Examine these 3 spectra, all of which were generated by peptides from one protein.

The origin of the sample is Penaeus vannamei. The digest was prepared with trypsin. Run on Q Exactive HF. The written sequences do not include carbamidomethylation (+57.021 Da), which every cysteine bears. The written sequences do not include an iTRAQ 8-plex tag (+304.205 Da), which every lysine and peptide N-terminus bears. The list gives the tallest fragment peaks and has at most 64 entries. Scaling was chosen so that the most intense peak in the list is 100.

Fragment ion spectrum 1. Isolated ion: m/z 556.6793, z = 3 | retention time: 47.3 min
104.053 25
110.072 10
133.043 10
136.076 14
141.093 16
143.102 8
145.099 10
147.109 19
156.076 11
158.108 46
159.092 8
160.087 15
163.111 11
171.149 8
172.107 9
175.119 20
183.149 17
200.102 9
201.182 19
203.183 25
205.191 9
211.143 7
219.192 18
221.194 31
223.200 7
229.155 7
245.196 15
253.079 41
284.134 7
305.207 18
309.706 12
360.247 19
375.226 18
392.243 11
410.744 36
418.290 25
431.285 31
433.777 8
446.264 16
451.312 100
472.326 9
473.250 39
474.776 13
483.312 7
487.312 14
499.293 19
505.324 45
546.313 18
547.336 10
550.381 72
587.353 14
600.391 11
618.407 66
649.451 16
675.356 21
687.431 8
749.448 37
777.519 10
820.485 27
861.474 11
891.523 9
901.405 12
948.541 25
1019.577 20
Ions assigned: 451.31 -> y(1) +K, 550.38 -> y(2) +V, 649.45 -> y(3) +V, 418.29 -> b(1) +L, 505.32 -> b(2) +S, 618.41 -> b(3) +L, 749.45 -> b(4) +M, 820.49 -> b(5) +A, 891.52 -> b(6) +A, 948.54 -> b(7) +G, 1019.58 -> b(8) +A, 487.31 -> b(2)-H2O, 600.39 -> b(3)-H2O, 200.10 -> AAG internal, 104.05 -> immonium M, 305.21 -> whole tag
Likeliest peptide: LSLMAAGAVVK
Assignment confidence: very strong, 99%

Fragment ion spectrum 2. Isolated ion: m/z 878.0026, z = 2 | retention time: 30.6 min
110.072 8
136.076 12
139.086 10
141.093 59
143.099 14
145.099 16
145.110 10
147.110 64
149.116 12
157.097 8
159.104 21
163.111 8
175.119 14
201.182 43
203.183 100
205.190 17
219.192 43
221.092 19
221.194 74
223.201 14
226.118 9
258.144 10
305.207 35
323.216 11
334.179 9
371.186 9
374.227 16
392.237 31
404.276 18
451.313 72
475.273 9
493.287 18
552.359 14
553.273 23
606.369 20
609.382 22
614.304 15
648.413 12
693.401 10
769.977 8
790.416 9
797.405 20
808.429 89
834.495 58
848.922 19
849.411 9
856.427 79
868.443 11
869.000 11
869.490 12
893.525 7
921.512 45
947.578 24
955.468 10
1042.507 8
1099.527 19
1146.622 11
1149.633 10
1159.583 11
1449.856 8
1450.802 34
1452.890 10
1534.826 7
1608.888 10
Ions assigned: 451.31 -> y(1) +K, 552.36 -> y(2) +T, 609.38 -> y(3) +G, 834.50 -> y(5) +PQ, 947.58 -> y(6) +L, 1149.63 -> y(8) +SD, 392.24 -> b(1) +S, 493.29 -> b(2) +T, 606.37 -> b(3) +L, 693.40 -> b(4) +S, 808.43 -> b(5) +D, 921.51 -> b(6) +L, 1146.62 -> b(8) +PQ, 475.27 -> b(2)-H2O, 790.42 -> b(5)-H2O, 869.00 -> parent-H2O^2, 869.49 -> parent-NH3^2
Likeliest peptide: STLSDLPQGTK
Assignment confidence: very strong, 99%

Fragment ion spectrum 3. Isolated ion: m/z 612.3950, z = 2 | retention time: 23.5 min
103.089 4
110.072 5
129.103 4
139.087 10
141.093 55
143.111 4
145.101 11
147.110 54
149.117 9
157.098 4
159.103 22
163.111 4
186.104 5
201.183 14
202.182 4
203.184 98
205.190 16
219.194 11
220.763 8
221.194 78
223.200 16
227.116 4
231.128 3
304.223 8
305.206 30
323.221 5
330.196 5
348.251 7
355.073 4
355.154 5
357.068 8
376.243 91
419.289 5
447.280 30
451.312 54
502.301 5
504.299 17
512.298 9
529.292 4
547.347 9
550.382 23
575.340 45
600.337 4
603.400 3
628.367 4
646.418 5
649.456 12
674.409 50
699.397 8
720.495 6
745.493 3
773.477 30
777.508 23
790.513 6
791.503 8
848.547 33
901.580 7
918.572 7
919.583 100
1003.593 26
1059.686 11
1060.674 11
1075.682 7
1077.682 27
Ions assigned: 451.31 -> y(1) +K, 550.38 -> y(2) +V, 649.46 -> y(3) +V, 720.50 -> y(4) +A, 777.51 -> y(5) +G, 848.55 -> y(6) +A, 376.24 -> b(1) +A, 447.28 -> b(2) +A, 504.30 -> b(3) +G, 575.34 -> b(4) +A, 674.41 -> b(5) +V, 773.48 -> b(6) +V, 348.25 -> a(1), 419.29 -> a(2), 547.35 -> a(4), 646.42 -> a(5), 603.40 -> parent-H2O^2
Likeliest peptide: AAGAVVK
Assignment confidence: very strong, 99%

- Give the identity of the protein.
  FAD-binding PCMH-type domain-containing protein (C7M84_017304, A0A3R7PZQ0).

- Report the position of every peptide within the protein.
  STLSDLPQGTK (569-579), LSLMAAGAVVK (688-698), AAGAVVK (692-698).

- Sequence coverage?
  They cover 2% of the protein, 22 of its 1332 residues.